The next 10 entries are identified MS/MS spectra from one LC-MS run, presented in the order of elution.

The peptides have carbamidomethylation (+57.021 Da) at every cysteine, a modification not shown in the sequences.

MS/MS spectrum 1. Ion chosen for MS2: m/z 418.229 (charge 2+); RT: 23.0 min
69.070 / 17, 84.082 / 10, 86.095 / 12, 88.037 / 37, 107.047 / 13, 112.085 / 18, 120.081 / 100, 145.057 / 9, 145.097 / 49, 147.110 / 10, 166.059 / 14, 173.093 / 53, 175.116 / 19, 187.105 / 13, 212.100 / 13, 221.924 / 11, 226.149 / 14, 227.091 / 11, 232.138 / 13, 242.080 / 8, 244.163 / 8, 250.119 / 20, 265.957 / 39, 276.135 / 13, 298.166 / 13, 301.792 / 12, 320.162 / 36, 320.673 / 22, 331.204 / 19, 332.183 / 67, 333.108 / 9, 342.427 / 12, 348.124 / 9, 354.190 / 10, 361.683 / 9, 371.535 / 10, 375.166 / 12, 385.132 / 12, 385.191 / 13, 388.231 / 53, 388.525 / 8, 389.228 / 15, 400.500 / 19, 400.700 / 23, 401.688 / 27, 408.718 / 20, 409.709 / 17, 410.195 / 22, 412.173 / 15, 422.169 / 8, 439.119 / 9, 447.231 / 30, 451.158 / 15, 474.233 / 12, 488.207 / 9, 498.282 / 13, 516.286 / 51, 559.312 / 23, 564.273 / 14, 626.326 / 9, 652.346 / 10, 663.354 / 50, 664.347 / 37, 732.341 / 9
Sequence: TAFQGVGR
Reliability: strong
PTMs: none
Theoretical neutral mass: 834.4348 Da
Backbone bonds with an ion: 6 of 7
Fragment annotation: 120.081 imm(F); 145.097 a2; 173.093 b2; 175.116 y1; 232.138 y2; 276.135 FQ internal; 320.162 b3; 331.204 y3; 332.183 y6^2; 388.231 y4; 409.709 prec-NH3^2; 488.207 b5-NH3; 516.286 y5; 663.354 y6

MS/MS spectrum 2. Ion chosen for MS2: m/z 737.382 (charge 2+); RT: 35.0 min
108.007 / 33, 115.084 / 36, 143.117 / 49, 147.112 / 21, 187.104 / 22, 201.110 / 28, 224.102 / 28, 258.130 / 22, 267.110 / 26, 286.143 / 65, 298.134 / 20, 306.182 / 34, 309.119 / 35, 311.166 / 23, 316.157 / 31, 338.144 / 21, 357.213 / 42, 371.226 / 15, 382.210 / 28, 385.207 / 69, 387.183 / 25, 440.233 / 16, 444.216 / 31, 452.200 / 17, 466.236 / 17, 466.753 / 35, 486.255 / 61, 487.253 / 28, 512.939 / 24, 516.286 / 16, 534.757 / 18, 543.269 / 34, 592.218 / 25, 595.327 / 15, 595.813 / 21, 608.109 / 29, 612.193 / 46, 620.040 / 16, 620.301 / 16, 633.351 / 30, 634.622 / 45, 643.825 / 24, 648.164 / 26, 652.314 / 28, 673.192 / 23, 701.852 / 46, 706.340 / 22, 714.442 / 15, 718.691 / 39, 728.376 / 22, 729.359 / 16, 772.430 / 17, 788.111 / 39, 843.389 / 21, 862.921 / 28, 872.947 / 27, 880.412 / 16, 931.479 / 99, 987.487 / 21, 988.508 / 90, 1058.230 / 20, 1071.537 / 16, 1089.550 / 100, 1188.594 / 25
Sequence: AVDVTGPGGSSLQGTK
Reliability: strong
PTMs: none
Theoretical neutral mass: 1472.7471 Da
Backbone bonds with an ion: 7 of 15
Fragment annotation: 143.117 a2; 147.112 y1; 286.143 b3; 357.213 a4; 385.207 b4; 486.255 b5; 543.269 b6; 633.351 y6; 643.825 y14-NH3^2; 701.852 y15^2; 728.376 prec-H2O^2; 931.479 y10; 988.508 y11; 1071.537 y12-H2O; 1089.550 y12

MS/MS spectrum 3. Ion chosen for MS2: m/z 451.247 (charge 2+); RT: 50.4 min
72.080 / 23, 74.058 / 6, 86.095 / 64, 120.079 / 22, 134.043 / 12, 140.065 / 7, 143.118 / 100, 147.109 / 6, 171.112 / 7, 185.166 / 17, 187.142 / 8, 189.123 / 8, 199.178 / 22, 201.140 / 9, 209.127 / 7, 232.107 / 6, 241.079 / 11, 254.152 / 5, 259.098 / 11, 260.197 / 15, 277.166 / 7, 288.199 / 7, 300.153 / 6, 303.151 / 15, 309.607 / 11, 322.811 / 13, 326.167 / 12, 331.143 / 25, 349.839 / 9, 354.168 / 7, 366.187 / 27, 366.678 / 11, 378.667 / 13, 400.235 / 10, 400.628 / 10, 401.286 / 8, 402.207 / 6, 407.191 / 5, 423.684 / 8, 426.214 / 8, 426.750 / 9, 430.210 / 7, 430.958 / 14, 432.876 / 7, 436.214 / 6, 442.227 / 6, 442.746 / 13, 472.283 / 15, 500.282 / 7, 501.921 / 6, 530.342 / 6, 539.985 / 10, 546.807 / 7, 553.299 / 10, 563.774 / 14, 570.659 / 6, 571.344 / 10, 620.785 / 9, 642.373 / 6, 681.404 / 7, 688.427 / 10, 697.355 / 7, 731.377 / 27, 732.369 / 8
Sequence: IGCVPDLK
Reliability: strong
PTMs: only the fixed ones
Theoretical neutral mass: 900.4739 Da
Backbone bonds with an ion: 4 of 7
Fragment annotation: 72.080 imm(V); 86.095 imm(L/I); 143.118 a2; 171.112 b2; 260.197 y2; 277.166 y5-H2O^2; 303.151 a3; 331.143 b3; 366.187 y6^2; 430.210 b4; 472.283 y4; 571.344 y5; 731.377 y6

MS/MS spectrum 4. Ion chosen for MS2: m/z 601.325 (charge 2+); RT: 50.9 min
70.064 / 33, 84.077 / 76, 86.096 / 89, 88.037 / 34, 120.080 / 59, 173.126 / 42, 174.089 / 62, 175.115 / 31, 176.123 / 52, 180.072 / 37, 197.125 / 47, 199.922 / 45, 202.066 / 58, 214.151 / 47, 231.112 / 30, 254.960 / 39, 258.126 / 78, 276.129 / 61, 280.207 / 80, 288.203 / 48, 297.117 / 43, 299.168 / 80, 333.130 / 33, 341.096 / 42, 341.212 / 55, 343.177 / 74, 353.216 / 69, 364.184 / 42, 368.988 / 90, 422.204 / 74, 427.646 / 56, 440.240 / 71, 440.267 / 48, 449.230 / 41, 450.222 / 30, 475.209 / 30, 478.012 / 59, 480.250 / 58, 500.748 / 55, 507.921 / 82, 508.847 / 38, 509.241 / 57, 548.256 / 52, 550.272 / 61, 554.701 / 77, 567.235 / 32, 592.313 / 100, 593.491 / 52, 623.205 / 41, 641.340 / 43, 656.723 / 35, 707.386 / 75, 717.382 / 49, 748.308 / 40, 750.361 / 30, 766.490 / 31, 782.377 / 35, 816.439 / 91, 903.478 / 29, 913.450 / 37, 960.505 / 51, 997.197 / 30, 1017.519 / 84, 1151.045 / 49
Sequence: LANSVDLNSLR
Reliability: strong
PTMs: none
Theoretical neutral mass: 1200.6463 Da
Backbone bonds with an ion: 6 of 10
Fragment annotation: 86.096 imm(L/I); 88.037 imm(D); 175.115 y1; 288.203 y2; 299.168 b3; 500.748 y9-NH3^2; 592.313 prec-H2O^2; 717.382 y6; 816.439 y7; 903.478 y8; 1017.519 y9

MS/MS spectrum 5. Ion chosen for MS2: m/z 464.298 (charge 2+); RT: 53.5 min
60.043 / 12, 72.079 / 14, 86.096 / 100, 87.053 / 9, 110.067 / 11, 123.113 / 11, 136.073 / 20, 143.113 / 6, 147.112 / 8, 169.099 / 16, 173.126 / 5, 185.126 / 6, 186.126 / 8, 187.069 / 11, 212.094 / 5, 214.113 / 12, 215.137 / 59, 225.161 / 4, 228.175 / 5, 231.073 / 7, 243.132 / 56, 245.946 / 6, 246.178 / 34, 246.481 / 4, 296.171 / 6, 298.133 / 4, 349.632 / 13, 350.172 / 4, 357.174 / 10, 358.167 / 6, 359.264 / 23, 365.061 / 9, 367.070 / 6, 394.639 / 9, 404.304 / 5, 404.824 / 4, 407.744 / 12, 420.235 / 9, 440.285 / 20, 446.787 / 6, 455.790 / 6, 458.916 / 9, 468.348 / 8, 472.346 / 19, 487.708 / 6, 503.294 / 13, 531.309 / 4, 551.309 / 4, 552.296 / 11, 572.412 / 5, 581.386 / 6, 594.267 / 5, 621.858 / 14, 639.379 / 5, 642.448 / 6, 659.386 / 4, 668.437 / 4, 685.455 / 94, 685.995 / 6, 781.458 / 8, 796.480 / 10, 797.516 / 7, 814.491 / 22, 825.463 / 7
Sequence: LENVLIVK
Reliability: very strong
PTMs: none
Theoretical neutral mass: 926.5801 Da
Backbone bonds with an ion: 7 of 7
Fragment annotation: 72.079 imm(V); 86.096 imm(L/I); 147.112 y1; 215.137 a2; 243.132 b2; 246.178 y2; 357.174 b3; 359.264 y3; 440.285 NVLI internal; 472.346 y4; 551.309 b5-H2O; 552.296 b5-NH3; 668.437 y6-NH3; 685.455 y6; 796.480 y7-H2O; 814.491 y7

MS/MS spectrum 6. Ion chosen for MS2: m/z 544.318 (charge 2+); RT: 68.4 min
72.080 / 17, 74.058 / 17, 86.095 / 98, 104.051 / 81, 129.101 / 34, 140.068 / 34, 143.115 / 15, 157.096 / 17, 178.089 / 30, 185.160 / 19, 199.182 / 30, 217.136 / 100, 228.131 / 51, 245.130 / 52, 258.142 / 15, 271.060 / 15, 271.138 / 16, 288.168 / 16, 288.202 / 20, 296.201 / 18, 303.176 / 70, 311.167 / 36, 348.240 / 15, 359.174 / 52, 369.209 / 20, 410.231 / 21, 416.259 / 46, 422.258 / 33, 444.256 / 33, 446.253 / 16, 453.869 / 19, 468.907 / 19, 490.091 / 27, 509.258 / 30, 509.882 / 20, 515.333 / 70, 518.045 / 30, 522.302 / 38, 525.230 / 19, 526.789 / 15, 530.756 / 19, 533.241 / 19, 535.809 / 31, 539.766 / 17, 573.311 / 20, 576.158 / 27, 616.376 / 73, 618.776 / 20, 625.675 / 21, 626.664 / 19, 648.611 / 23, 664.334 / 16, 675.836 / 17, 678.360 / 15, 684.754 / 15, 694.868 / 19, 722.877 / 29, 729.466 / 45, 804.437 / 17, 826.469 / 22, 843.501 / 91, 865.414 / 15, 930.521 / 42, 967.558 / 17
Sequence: MLNLTVLQR
Reliability: very strong
PTMs: none
Theoretical neutral mass: 1086.6219 Da
Backbone bonds with an ion: 6 of 8
Fragment annotation: 72.080 imm(V); 86.095 imm(L/I); 104.051 imm(M); 217.136 a2; 245.130 b2; 303.176 y2; 359.174 b3; 416.259 y3; 422.258 y7^2; 515.333 y4; 535.809 prec-NH3^2; 573.311 b5; 616.376 y5; 729.466 y6; 826.469 y7-NH3; 843.501 y7

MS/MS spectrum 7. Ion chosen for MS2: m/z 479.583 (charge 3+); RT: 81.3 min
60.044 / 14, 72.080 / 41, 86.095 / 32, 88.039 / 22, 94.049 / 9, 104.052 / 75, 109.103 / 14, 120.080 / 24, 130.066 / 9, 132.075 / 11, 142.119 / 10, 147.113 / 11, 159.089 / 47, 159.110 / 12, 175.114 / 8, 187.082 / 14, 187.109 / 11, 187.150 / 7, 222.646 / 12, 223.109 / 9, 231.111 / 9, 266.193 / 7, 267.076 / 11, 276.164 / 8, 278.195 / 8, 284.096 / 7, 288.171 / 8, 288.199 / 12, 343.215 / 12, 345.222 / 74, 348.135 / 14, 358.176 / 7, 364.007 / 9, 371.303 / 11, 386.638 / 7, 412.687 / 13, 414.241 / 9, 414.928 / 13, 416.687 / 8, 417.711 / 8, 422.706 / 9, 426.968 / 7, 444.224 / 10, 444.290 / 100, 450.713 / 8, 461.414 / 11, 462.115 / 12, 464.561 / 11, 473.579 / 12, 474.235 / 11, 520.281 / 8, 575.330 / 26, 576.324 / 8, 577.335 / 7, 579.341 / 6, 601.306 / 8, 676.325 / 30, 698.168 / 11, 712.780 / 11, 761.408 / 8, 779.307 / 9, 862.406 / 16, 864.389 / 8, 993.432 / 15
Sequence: KGEVFDWMVGIR
Reliability: very strong
PTMs: none
Theoretical neutral mass: 1435.7282 Da
Backbone bonds with an ion: 5 of 11
Fragment annotation: 72.080 imm(V); 86.095 imm(L/I); 88.039 imm(D); 104.052 imm(M); 120.080 imm(F); 159.089 imm(W); 222.646 y4^2; 288.171 y5^2; 288.199 y2; 345.222 y3; 422.706 b7-H2O^2; 444.290 y4; 473.579 prec-H2O^3; 575.330 y5; 676.325 b6; 761.408 y6; 862.406 b7

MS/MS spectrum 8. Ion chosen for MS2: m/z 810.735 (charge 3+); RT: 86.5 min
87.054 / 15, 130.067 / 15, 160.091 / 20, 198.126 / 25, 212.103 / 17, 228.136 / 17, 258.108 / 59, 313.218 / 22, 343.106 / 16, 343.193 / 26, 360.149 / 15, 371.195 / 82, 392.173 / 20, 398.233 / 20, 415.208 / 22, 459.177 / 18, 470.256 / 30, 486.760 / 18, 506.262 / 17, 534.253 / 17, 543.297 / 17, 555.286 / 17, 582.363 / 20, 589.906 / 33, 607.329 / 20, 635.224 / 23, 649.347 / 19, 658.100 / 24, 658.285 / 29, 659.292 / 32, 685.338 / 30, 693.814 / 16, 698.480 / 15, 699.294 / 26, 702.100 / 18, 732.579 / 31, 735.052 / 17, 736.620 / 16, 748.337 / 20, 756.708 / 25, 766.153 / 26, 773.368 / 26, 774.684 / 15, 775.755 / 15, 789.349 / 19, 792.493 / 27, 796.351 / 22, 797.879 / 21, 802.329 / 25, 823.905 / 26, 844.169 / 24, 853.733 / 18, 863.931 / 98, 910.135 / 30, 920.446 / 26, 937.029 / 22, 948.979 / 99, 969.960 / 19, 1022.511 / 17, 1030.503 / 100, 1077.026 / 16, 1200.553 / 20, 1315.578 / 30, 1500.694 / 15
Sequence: AADLYGLNILADGIHDDSSNVTR
Reliability: strong
PTMs: none
Theoretical neutral mass: 2429.1823 Da
Backbone bonds with an ion: 8 of 22
Fragment annotation: 87.054 imm(N); 258.108 b3; 371.195 b4; 506.262 a5; 534.253 b5; 658.285 y12^2; 693.814 y13^2; 797.879 y15-H2O^2; 863.931 y16^2; 920.446 y17^2; 948.979 y18^2; 1030.503 y19^2; 1200.553 y11; 1315.578 y12

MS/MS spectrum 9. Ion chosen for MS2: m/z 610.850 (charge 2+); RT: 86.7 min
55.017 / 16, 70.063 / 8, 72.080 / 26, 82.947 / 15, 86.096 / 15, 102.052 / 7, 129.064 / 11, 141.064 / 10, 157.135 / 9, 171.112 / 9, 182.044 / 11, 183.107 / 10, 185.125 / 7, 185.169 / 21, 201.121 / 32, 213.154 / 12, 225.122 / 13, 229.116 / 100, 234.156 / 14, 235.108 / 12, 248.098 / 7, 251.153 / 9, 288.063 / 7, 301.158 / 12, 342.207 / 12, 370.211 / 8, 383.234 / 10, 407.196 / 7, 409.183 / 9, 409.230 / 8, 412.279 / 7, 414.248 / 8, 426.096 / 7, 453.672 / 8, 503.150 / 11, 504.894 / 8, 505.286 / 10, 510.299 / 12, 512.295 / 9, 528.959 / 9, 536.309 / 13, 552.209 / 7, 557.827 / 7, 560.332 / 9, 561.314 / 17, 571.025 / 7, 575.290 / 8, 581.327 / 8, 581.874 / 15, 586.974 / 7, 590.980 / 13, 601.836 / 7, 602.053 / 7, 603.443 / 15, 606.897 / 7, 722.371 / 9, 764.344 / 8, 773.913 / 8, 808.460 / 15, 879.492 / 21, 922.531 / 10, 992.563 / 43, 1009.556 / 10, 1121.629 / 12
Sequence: VELANLFSLSK
Reliability: very strong
PTMs: none
Theoretical neutral mass: 1219.6812 Da
Backbone bonds with an ion: 5 of 10
Fragment annotation: 72.080 imm(V); 86.096 imm(L/I); 201.121 a2; 229.116 b2; 342.207 b3; 561.314 y10^2; 581.327 y5; 601.836 prec-H2O^2; 808.460 y7; 879.492 y8; 992.563 y9; 1121.629 y10

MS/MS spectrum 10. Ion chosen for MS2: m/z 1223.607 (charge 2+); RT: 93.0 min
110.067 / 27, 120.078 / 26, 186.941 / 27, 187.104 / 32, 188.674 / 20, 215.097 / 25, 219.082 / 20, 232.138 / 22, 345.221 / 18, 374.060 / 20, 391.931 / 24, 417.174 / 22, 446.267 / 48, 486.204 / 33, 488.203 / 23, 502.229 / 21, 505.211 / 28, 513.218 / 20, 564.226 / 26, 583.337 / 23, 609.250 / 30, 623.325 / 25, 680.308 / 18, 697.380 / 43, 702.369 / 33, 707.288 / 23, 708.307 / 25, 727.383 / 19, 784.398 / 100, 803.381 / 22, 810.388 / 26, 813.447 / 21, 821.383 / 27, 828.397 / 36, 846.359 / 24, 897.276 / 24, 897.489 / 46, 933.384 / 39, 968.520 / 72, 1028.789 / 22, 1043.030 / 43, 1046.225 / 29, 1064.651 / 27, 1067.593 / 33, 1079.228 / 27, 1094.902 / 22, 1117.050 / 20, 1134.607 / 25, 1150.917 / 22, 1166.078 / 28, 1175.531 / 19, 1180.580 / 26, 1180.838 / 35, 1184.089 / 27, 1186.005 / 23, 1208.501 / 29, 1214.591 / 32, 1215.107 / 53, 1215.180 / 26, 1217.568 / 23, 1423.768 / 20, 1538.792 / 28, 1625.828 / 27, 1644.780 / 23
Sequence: DVFGTMGLSDQDIVALSGGHTLGR
Reliability: very strong
PTMs: none
Theoretical neutral mass: 2445.1958 Da
Backbone bonds with an ion: 15 of 23
Fragment annotation: 120.078 imm(F); 187.104 a2; 232.138 y2; 345.221 y3; 446.267 y4; 502.229 b5-H2O; 583.337 y5; 623.325 y6-NH3; 680.308 a7; 697.380 y7; 708.307 b7; 784.398 y8; 803.381 b8-H2O; 821.383 b8; 897.489 y9; 968.520 y10; 1043.030 y21^2; 1067.593 y11; 1166.078 y23^2; 1214.591 prec-H2O^2; 1215.107 prec-NH3^2; 1423.768 y14; 1538.792 y15; 1625.828 y16; 1644.780 b16-H2O

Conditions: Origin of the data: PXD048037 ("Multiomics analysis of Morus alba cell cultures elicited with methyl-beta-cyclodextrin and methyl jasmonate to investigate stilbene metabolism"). The sample was sourced from Morus alba. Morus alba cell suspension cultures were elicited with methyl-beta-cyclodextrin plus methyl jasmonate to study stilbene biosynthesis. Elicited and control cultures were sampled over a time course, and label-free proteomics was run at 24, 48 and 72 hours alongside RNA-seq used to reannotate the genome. Sample conditions: material: suspension culture cells; extract: total protein, phenol extraction, tryptic digest. The enzyme used for digestion was trypsin. Instrument used: 6550 iFunnel Q-TOF LC/MS. Fragmentation used: CID.